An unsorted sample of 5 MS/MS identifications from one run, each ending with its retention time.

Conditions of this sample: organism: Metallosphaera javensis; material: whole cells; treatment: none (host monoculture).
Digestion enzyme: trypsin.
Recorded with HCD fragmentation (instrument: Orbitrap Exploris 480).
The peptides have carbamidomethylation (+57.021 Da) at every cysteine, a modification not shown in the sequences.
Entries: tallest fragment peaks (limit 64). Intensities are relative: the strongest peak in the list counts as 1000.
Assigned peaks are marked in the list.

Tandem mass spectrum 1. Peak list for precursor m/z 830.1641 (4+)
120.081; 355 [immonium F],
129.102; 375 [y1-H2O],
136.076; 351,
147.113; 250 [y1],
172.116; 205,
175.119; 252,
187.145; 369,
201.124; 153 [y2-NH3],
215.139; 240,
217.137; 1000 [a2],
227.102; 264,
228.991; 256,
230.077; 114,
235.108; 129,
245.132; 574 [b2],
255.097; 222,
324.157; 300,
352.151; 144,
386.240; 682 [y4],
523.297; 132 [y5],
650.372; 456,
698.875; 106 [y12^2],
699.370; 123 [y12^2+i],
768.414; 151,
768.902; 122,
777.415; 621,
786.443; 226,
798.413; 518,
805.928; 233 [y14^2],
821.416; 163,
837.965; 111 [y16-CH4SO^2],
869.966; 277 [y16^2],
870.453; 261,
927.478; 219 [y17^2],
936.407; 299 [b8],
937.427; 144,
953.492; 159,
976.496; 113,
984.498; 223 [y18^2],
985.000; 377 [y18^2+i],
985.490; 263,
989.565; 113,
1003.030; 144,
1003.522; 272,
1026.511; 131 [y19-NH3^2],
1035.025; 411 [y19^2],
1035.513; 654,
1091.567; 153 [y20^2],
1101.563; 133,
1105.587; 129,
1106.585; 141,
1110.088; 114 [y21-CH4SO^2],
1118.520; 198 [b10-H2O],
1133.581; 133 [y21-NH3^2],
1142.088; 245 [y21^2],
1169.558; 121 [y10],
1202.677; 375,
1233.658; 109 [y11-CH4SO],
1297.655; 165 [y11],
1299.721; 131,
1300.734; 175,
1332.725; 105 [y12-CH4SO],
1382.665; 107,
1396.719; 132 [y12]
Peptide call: MLIDSFNDVTITNDGATIVKEM(ox)EIQHPAAK (prob. 0.99)
Elution time: 60.9 minutes

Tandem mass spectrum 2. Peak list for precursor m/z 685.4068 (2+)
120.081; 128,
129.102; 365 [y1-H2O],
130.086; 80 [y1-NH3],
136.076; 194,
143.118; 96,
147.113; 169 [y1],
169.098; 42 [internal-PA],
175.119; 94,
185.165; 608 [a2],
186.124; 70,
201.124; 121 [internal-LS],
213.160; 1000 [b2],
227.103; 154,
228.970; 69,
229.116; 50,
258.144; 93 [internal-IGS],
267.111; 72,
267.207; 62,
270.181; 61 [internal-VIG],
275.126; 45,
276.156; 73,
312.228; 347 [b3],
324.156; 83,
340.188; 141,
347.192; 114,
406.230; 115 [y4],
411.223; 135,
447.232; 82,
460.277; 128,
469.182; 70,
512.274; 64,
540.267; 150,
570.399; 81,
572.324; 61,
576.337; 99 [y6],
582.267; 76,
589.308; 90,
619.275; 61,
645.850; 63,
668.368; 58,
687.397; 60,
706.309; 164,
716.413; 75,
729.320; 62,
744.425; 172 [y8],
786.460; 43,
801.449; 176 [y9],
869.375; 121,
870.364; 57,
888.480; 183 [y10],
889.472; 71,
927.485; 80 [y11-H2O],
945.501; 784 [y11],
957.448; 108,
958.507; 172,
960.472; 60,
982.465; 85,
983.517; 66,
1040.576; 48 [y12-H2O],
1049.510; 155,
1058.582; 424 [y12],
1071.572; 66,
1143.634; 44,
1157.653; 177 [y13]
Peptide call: VLVIGSGPAGLSATK (prob. 0.99)
Elution time: 47.3 minutes

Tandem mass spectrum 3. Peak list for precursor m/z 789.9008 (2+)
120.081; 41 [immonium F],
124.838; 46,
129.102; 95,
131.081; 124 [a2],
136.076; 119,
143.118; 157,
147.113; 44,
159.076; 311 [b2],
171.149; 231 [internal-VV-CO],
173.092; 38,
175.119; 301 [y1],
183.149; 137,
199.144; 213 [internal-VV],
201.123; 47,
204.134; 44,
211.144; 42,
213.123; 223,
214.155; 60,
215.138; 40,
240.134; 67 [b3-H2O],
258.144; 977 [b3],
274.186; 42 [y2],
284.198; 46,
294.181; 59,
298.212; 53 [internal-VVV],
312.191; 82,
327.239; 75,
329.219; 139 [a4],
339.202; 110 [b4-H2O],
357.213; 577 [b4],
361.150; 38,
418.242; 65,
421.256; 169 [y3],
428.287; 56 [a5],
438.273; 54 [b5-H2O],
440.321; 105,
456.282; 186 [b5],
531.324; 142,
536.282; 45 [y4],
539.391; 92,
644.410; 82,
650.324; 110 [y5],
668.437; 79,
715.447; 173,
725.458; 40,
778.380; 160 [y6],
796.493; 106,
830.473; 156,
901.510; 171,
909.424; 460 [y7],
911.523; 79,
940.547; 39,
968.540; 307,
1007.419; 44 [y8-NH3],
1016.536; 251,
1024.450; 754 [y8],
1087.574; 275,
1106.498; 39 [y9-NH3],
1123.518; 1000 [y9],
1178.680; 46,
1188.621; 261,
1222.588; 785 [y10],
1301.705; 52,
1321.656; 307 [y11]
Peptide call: SAVVVVDMQNDFVR (prob. 0.99)
Elution time: 57.5 minutes

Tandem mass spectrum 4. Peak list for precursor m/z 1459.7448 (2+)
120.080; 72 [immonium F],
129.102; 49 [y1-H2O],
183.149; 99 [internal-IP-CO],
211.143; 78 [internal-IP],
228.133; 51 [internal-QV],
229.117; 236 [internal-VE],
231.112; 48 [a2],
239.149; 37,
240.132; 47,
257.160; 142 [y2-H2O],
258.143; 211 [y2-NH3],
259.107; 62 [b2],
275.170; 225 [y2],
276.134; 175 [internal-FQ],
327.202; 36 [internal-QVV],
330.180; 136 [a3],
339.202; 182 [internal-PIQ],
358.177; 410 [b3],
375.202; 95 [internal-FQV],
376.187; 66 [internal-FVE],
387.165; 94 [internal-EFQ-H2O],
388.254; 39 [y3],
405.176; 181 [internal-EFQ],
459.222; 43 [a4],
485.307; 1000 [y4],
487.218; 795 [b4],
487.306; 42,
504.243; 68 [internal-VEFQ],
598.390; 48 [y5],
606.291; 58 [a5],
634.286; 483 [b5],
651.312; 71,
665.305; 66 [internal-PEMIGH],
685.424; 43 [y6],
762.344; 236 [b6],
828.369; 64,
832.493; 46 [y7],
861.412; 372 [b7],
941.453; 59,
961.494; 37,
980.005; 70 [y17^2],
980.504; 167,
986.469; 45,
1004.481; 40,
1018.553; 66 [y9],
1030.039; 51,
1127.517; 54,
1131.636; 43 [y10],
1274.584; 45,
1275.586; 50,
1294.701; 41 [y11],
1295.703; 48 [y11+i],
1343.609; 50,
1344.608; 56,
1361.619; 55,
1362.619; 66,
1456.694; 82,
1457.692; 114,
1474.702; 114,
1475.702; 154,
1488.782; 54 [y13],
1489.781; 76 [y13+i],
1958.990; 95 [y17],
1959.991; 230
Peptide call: (pyro)-QFVEFQVVPEMIGHYLGEFSIPIQK (prob. 0.99)
Elution time: 81.6 minutes

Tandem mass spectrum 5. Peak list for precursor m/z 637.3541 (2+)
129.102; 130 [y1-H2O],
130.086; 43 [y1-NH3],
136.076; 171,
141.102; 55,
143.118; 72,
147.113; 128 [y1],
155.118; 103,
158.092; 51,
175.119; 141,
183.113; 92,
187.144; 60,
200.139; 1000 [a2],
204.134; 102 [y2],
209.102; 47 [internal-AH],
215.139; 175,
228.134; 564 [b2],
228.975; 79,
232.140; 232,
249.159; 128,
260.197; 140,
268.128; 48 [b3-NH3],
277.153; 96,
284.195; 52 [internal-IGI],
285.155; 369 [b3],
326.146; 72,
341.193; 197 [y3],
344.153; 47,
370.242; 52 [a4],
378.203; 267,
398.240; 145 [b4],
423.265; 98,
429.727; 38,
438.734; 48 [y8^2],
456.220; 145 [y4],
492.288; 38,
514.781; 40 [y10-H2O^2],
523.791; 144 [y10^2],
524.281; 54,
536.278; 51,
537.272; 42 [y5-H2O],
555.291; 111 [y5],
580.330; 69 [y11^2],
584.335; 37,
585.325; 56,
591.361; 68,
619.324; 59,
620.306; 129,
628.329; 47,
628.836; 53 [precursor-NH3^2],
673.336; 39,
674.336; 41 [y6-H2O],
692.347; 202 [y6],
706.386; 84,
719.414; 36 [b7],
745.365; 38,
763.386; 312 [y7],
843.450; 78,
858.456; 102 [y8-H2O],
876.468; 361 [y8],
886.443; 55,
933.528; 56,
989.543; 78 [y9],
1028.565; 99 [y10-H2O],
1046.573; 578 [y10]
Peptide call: NIGIIAHVDHGK (prob. 0.99)
Elution time: 25.4 minutes